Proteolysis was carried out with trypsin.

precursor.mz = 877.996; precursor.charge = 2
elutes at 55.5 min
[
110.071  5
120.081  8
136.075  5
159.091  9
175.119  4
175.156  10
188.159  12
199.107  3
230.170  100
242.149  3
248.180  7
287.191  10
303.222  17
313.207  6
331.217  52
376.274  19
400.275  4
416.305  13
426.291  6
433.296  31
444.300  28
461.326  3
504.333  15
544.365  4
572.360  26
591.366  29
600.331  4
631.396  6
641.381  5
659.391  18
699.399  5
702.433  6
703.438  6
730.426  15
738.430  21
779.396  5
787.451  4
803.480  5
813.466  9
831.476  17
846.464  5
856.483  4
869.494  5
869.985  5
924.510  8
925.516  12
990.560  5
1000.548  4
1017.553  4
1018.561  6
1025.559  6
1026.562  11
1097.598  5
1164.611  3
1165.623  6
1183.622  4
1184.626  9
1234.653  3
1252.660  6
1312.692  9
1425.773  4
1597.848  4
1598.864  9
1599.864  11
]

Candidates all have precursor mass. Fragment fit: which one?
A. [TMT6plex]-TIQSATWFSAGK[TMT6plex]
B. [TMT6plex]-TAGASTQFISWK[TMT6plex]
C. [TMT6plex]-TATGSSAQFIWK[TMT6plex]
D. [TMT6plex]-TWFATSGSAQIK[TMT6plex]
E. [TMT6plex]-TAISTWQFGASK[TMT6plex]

The answer is A. Number of matched b and y ions: 16 for A, 3 for B, 2 for C, 2 for D and 6 for E.

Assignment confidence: almost certain
Ion assignments: whole tag 230.17; b1 331.22; y2 433.30; y4 591.37; b2 444.30; b3 572.36; y5 738.43; y1 376.27; b4 659.39; a1 303.22; b6 831.48; y3 504.33; b5 730.43; a2 416.31; b6-18 813.47; imm. W 159.09; y6 924.51; imm. F 120.08; y7 1025.56; b2-18 426.29; a5 702.43; a4 631.40; y9-18 1165.62; a6 803.48; b4-18 641.38; b7 1017.55; y9 1183.62; a3 544.37; int(IQ) 242.15; b8 1164.61